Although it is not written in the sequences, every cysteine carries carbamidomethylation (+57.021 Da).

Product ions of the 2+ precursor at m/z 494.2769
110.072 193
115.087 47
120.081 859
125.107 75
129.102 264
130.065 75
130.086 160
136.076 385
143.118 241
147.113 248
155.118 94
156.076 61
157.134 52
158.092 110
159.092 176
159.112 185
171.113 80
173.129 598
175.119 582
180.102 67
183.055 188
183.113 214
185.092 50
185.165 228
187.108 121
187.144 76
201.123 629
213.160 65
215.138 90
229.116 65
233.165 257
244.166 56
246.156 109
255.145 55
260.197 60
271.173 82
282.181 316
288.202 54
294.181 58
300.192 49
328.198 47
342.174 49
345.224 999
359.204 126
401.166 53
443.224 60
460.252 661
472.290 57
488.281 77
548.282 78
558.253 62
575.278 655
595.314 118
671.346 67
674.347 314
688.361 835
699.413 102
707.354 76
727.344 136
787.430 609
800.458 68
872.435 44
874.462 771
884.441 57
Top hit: ISIGELEAR
Est. probability: 99%
Runners-up: -
Modifications: none
Theoretical neutral mass: 986.5397 Da
Cleavages seen: 6 of 8
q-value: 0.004
Observed mass: 986.539 Da
Residues the ladder does not order: G4-E5, L6-E7
What each peak is:
110.072 193 none
115.087 47 none
120.081 859 none
125.107 75 none
129.102 264 none
130.065 75 none
130.086 160 none
136.076 385 none
143.118 241 none
147.113 248 none
155.118 94 none
156.076 61 none
157.134 52 none
158.092 110 y1-NH3
159.092 176 none
159.112 185 none
171.113 80 none
173.129 598 a2
175.119 582 y1
180.102 67 none
183.055 188 none
183.113 214 b2-H2O
185.092 50 none
185.165 228 none
187.108 121 none
187.144 76 none
201.123 629 b2
213.160 65 none
215.138 90 none
229.116 65 none
233.165 257 none
244.166 56 none
246.156 109 y2
255.145 55 none
260.197 60 none
271.173 82 none
282.181 316 none
288.202 54 none
294.181 58 none
300.192 49 none
328.198 47 none
342.174 49 none
345.224 999 none
359.204 126 none
401.166 53 none
443.224 60 none
460.252 661 none
472.290 57 none
488.281 77 y4
548.282 78 none
558.253 62 none
575.278 655 none
595.314 118 none
671.346 67 none
674.347 314 y6
688.361 835 none
699.413 102 none
707.354 76 none
727.344 136 none
787.430 609 y7
800.458 68 none
872.435 44 none
874.462 771 y8
884.441 57 none

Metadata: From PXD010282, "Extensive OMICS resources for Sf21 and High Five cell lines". The study covers Spodoptera frugiperda and Trichoplusia ni. Experimental condition: strain: Sf21; material: cells; extract: tryptic peptides, high pH reversed-phase prefractionated; method: MaxQuant Andromeda peak list, HCD FTMS. Cleaved with trypsin. The peak lists were processed by MaxQuant, which moves fragments of known charge to their 1+ m/z.